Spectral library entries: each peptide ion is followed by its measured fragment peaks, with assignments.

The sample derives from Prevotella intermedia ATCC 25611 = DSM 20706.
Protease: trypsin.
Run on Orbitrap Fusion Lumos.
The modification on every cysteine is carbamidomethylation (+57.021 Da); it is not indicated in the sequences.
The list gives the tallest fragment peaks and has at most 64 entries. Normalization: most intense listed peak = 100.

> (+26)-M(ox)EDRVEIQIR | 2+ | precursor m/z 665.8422
101.071:1 [imm Q];
110.071:6;
120.080:3;
129.102:11;
130.086:3;
136.075:6;
147.113:4;
158.092:1 [y1-NH3];
169.133:1;
171.112:1;
173.128:1;
175.119:8 [y1];
195.088:1;
197.128:3;
199.180:2;
211.107:1;
213.123:1;
239.114:3;
241.118:2;
244.165:1;
260.197:3;
271.176:1 [y2-NH3];
341.219:3;
416.260:1 [y3];
457.283:8 [y7++];
514.797:8 [y8++];
529.346:3 [y4];
541.802:2;
579.318:3 [y9++];
584.328:2;
590.827:3;
612.320:1;
612.830:2;
613.331:3;
620.333:9;
625.332:2;
625.831:2;
633.845:100 [prec-CH4SO++];
656.838:3 [prec-H2O++];
657.338:3 [prec-H2O++ iso1];
658.330:2;
658.390:3 [y5];
713.360:2;
738.341:1 [b6-CH4SO];
756.423:1;
757.459:2 [y6];
777.358:2;
802.341:1 [b6];
820.401:1;
834.495:1;
851.427:2 [b7-CH4SO];
878.405:2;
915.429:1 [b7];
927.481:2;
948.534:2;
979.482:3 [b8-CH4SO];
1011.561:2 [y8-NH3];
1020.517:2;
1023.498:1;
1027.562:1;
1043.489:1 [b8];
1064.569:2;
1086.573:1;
1092.574:1 [b9-CH4SO]
Probability correct: 90%

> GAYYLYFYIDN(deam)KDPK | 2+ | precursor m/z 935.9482
129.102:22 [y1-H2O];
130.086:4 [y1-NH3];
136.075:100 [imm Y];
147.112:13 [y1];
175.119:5;
178.245:6;
215.139:8;
219.113:7;
226.154:14 [y2-H2O];
242.150:5;
244.129:7 [internal N(deam)K];
244.165:85 [y2];
247.107:12;
249.159:17 [internal YL-CO];
277.154:17 [internal YL];
283.143:10 [internal YF-CO];
292.129:77 [b3];
299.138:17 [internal YY-CO];
311.138:19 [internal YF];
311.171:5;
327.133:13 [internal YY];
341.145:5;
353.148:4;
359.155:12 [internal DN(deam)K];
360.191:10;
377.217:9;
392.180:5 [internal YID];
395.195:5;
405.213:10;
410.170:11;
424.221:10 [internal LYF];
427.197:21 [a4];
440.217:9 [internal YYL];
455.191:19 [b4];
474.181:14 [internal DN(deam)KD];
474.204:7 [internal YFY];
487.286:13 [y4];
495.259:4;
507.206:5 [internal YIDN(deam)];
523.254:11;
539.248:5 [internal FYID];
540.281:14 [a5];
559.289:5;
568.276:9 [b5];
587.267:17;
602.314:13 [y5];
717.339:9 [y6];
732.321:5;
746.401:7;
750.328:23;
830.421:8 [y7];
878.405:4 [b7];
879.388:7;
897.393:27;
993.484:21 [y8];
1042.450:5;
1060.456:30;
1140.550:17 [y9];
1173.539:14;
1303.612:22 [y10];
1336.602:7;
1416.693:7 [y11];
1417.696:9 [y11 iso1];
1628.702:6
Probability correct: 99%

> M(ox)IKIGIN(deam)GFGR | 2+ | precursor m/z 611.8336
86.096:15 [imm L/I];
110.071:6;
120.080:11 [imm F];
129.102:65;
130.086:5;
136.075:11;
147.112:10;
157.097:9;
157.133:12;
169.133:21;
171.149:10;
175.119:16 [y1];
183.149:5;
185.128:27;
185.164:7;
211.144:5;
213.159:8;
214.118:9;
216.098:19;
233.131:92 [a2];
235.127:6;
239.175:6;
242.185:6 [internal IK];
252.170:12;
261.126:24 [b2];
284.197:39 [internal IGI];
301.151:6;
325.224:7 [b3-CH4SO];
329.182:7;
357.249:29;
359.180:9;
383.265:5;
389.221:8 [b3];
397.280:19;
428.287:5;
436.230:88 [y4];
438.307:19 [b4-CH4SO];
474.310:5 [a4];
481.774:24 [y9++];
502.305:16 [b4];
520.313:11;
543.307:6;
551.257:54 [y5];
571.322:5;
579.835:12 [prec-CH4SO++];
591.287:5;
664.339:10 [y6];
669.334:16;
683.375:8;
717.351:94;
721.362:100 [y7];
767.414:7;
771.446:6;
785.425:7;
826.432:23;
830.435:30;
834.446:77 [y8];
898.507:8;
943.517:30;
962.539:33 [y9];
982.523:7;
1042.586:17;
1069.552:7;
1126.573:15
Probability correct: 99%

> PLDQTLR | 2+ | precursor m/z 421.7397
86.096:9 [imm L/I];
101.071:2 [imm Q];
112.087:2 [imm R-NH3];
115.086:1;
116.070:1;
120.080:3;
129.102:3;
133.061:2;
136.076:1;
147.113:1;
156.113:1;
158.092:5 [y1-NH3];
175.119:26 [y1];
183.149:85 [a2];
187.144:2 [internal TL-CO];
201.123:1 [internal LD-CO];
211.144:11 [b2];
212.103:2 [internal QT-H2O];
215.139:3 [internal TL];
229.118:1 [internal LD];
230.113:1 [internal QT];
244.093:6 [internal DQ];
271.176:6 [y2-NH3];
288.203:5 [y2];
309.160:1;
310.103:1;
326.171:7 [b3];
327.130:5 [internal DQT-H2O];
328.113:1;
343.197:1 [internal QTL];
345.140:5 [internal DQT];
357.177:2 [internal LDQ];
371.240:1 [y3-H2O];
372.224:5 [y3-NH3];
389.250:8 [y3];
440.214:4;
454.229:1 [b4];
458.224:3 [internal LDQT];
473.283:2;
482.272:2;
499.298:6 [y4-H2O];
500.283:9 [y4-NH3];
517.309:53 [y4];
537.266:1 [b5-H2O];
553.300:1;
571.316:1;
588.309:2;
597.299:1;
614.325:3 [y5-H2O];
615.310:6 [y5-NH3];
632.335:100 [y5];
642.320:2;
701.392:2;
727.408:3 [y6-H2O];
728.396:3 [y6-NH3];
745.419:82 [y6];
755.403:2
Probability correct: 99%